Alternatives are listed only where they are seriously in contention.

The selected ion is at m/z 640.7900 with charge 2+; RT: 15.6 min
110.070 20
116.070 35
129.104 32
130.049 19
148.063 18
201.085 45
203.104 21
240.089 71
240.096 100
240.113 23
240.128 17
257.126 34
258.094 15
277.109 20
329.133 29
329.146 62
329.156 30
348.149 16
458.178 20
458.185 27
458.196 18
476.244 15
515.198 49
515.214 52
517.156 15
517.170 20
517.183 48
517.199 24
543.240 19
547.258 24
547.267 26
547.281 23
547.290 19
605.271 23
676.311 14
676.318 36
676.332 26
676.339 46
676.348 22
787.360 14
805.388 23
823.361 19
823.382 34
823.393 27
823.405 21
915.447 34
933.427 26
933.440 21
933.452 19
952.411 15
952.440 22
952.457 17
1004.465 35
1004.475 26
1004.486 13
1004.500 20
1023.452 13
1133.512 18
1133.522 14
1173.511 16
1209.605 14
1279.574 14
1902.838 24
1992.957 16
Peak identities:
y1+ +E: 148.06
y6+: 676.33
y7+ +E: 805.39
y8+ +Q: 933.43
y9+ +A: 1004.47
y10+ +E: 1133.51
b2+ +FE: 277.11
b3+ +A: 348.15
b5+ +QE: 605.27
b8+ +RAT: 933.44
b10+ +EA: 1133.52
y1-H2O+: 130.05
y2-H2O+: 201.09
y7-H2O+: 787.36
b4-H2O+: 458.20
b8-H2O+: 915.45
int(EAQ): 329.15
int(EAQE): 458.19
Hits:
* FEAQERATEAE | 90%
Error: -2.0 ppm
Explained intensity: 27%
Backbone bonds with an ion: 7 of 10
Observed mass: 1279.565 Da
Order not shown by the fragments: R6-T8, E9-A10

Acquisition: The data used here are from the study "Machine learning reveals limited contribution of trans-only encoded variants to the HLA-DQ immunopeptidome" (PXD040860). The sample derives from Homo sapiens. Recorded for this sample: run type: fraction series; strain: IHW09031; material: HLA-homozygous B lymphoblastoid cells; medium: RPMI with 15% fetal bovine serum and sodium pyruvate; extract: HLA-DQ-bound peptides (SPVL3 antibody affinity eluate); fraction: RP-HPLC fraction 19. These peptides were analyzed without prior protease digestion. Instrument for these spectra: TripleTOF 5600.